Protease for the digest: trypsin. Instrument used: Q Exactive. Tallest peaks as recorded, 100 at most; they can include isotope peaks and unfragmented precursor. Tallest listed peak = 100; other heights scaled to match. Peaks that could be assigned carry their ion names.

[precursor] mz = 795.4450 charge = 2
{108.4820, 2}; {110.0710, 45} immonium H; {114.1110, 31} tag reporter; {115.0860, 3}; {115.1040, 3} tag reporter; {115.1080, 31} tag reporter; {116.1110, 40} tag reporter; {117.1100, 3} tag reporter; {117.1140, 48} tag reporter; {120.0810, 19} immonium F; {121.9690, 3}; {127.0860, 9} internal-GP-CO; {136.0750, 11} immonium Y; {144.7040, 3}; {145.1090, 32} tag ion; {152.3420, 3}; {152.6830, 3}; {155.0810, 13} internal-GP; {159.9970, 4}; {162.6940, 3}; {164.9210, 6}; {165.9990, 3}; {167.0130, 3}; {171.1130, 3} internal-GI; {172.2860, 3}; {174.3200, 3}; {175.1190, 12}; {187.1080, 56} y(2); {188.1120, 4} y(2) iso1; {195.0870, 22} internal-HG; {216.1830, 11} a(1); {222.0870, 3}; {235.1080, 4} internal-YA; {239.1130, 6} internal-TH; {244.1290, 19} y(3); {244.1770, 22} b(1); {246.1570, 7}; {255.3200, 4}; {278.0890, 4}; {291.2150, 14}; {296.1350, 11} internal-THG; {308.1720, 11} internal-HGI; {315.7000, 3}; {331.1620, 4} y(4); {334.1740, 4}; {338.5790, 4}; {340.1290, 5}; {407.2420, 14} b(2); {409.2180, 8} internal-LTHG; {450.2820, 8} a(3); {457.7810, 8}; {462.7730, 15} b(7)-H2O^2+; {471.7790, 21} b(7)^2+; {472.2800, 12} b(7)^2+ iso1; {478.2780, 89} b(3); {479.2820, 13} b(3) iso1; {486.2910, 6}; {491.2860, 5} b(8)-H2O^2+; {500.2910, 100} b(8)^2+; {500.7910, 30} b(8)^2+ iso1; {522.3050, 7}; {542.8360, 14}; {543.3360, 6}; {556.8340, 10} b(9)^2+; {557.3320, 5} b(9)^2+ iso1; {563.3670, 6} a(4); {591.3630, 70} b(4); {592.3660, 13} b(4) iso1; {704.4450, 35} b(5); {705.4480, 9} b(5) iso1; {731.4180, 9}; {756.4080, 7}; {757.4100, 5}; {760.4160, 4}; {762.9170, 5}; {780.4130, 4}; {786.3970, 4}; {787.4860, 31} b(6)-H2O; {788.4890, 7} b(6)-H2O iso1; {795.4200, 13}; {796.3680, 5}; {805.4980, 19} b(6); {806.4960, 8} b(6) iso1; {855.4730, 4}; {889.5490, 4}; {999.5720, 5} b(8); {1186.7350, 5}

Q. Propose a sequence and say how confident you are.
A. [iTRAQ4plex]-VYAILTHGIFSGPA 0.99